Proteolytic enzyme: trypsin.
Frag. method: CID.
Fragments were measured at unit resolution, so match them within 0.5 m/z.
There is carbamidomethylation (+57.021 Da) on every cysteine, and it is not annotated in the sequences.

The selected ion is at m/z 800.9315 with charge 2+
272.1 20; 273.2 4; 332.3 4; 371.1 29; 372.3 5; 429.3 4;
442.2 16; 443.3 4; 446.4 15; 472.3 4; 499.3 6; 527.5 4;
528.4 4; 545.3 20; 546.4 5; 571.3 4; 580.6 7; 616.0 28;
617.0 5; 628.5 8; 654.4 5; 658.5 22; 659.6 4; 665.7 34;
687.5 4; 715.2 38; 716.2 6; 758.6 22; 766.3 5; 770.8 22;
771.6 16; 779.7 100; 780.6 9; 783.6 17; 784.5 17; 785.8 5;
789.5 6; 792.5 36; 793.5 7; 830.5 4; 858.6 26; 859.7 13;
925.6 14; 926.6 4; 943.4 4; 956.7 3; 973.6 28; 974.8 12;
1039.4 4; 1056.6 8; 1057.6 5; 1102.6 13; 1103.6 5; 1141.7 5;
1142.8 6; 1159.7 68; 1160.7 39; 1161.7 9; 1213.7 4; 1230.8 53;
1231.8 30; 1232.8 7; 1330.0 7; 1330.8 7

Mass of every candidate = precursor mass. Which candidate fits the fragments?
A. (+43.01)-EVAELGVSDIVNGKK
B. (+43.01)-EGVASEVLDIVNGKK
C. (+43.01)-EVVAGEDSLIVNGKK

C fits best. Matching the b and y ions to the spectrum gives 11 for A, 9 for B and 24 for C.

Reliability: 90%
Fragment ions: 272.1 b2, 332.3 y3, 371.1 b3, 372.3 b3 13C, 429.3 y4-NH3, 442.2 b4, 443.3 b4 13C, 446.4 y4, 499.3 b5, 527.5 y5-H2O, 545.3 y5, 546.4 y5 13C, 580.6 y11^2, 616.0 y12^2, 628.5 b6, 658.5 y6, 659.6 y6 13C, 665.7 y13^2, 715.2 y14^2, 830.5 b8, 858.6 y8, 859.7 y8 13C, 925.6 b9-H2O, 926.6 b9-H2O 13C, 943.4 b9, 956.7 y9-NH3, 973.6 y9, 974.8 y9 13C, 1056.6 b10, 1057.6 b10 13C, 1102.6 y10, 1103.6 y10 13C, 1141.7 y11-H2O, 1142.8 y11-NH3, 1159.7 y11, 1160.7 y11 13C, 1213.7 y12-NH3, 1230.8 y12, 1231.8 y12 13C